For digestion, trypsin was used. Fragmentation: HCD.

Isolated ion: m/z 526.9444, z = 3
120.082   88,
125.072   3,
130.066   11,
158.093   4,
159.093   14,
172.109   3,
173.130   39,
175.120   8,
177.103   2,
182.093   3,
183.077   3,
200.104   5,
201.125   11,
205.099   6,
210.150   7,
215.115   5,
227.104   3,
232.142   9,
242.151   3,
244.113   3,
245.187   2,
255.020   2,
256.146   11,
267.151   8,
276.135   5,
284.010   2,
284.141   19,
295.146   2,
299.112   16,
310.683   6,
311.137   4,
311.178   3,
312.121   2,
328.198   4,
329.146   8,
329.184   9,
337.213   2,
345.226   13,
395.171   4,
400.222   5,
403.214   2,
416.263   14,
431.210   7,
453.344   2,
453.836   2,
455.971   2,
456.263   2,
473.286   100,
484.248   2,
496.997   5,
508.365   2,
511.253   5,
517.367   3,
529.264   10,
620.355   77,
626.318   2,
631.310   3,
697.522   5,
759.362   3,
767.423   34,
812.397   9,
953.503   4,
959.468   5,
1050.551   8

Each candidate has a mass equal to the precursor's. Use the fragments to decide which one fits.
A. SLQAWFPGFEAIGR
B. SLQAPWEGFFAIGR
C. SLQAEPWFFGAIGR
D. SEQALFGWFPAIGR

(C)

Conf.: 0.99
Fragment annotation:
- 120.082: imm F
- 158.093: y1-17
- 159.093: imm W
- 172.109: internal QA-28
- 173.130: a2
- 175.120: y1
- 177.103: internal FG-28
- 200.104: internal QA
- 201.125: b2
- 205.099: internal FG
- 215.115: y2-17
- 227.104: internal EP
- 232.142: y2
- 242.151: internal LQ
- 256.146: internal PW-28
- 267.151: internal FF-28
- 276.135: internal FGA
- 284.141: internal PW
- 295.146: internal FF
- 310.683: y6^2
- 311.137: internal QAE-18
- 328.198: y3-17
- 329.146: internal QAE
- 329.184: b3
- 345.226: y3
- 400.222: b4
- 416.263: y4
- 431.210: internal PWF
- 456.263: y5-17
- 473.286: y5
- 511.253: b5-18
- 529.264: b5
- 620.355: y6
- 626.318: b6
- 767.423: y7
- 812.397: b7
- 953.503: y8
- 959.468: b8
- 1050.551: y9